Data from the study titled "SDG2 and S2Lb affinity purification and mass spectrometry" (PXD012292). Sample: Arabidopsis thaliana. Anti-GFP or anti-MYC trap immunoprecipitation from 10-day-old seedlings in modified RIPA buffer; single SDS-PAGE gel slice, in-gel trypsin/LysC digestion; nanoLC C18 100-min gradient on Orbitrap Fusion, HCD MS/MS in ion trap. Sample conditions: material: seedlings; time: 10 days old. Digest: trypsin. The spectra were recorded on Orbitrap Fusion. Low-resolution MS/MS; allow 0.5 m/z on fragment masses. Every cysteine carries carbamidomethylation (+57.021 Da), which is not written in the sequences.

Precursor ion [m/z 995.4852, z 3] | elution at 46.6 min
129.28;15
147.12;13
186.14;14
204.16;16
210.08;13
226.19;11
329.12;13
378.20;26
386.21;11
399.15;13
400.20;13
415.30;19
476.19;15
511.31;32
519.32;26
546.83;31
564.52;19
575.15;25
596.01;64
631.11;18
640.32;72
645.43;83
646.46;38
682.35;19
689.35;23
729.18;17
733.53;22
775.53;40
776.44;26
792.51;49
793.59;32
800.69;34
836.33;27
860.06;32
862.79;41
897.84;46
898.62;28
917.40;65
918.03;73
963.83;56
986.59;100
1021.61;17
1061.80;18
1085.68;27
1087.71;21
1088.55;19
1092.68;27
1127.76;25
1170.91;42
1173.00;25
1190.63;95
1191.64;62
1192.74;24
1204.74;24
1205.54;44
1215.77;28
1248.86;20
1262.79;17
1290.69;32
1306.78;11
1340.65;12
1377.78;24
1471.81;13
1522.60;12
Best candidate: SRGNPQPVNAAGVESGSDAPTSLM[Oxidation]PGLCAK
ID confidence: 0.90
Chemical formula: C122H202N38O45S2; Monoisotopic mass: 2983.4128 Da; Backbone bonds with an ion: 14 of 29; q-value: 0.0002
Assigned peaks:
129.28;15 (y1-H2O)
147.12;13 (y1)
186.14;14 (unassigned)
204.16;16 (unassigned)
210.08;13 (unassigned)
226.19;11 (b2-H2O)
329.12;13 (unassigned)
378.20;26 (y3)
386.21;11 (unassigned)
399.15;13 (unassigned)
400.20;13 (unassigned)
415.30;19 (b4)
476.19;15 (b9++)
511.31;32 (b10++)
519.32;26 (unassigned)
546.83;31 (b11++)
564.52;19 (unassigned)
575.15;25 (unassigned)
596.01;64 (y11++)
631.11;18 (unassigned)
640.32;72 (b6)
645.43;83 (y6)
646.46;38 (y6 isotope)
682.35;19 (unassigned)
689.35;23 (unassigned)
729.18;17 (unassigned)
733.53;22 (unassigned)
775.53;40 (unassigned)
776.44;26 (unassigned)
792.51;49 (y7)
793.59;32 (y7 isotope)
800.69;34 (unassigned)
836.33;27 (b8)
860.06;32 (unassigned)
862.79;41 (b18++)
897.84;46 (b19++)
898.62;28 (unassigned)
917.40;65 (unassigned)
918.03;73 (unassigned)
963.83;56 (unassigned)
986.59;100 (unassigned)
1021.61;17 (b10)
1061.80;18 (unassigned)
1085.68;27 (unassigned)
1087.71;21 (unassigned)
1088.55;19 (unassigned)
1092.68;27 (b11)
1127.76;25 (unassigned)
1170.91;42 (b24++)
1173.00;25 (y24++)
1190.63;95 (y11)
1191.64;62 (y11 isotope)
1192.74;24 (unassigned)
1204.74;24 (unassigned)
1205.54;44 (unassigned)
1215.77;28 (unassigned)
1248.86;20 (b13)
1262.79;17 (unassigned)
1290.69;32 (unassigned)
1306.78;11 (unassigned)
1340.65;12 (unassigned)
1377.78;24 (b14)
1471.81;13 (unassigned)
1522.60;12 (unassigned)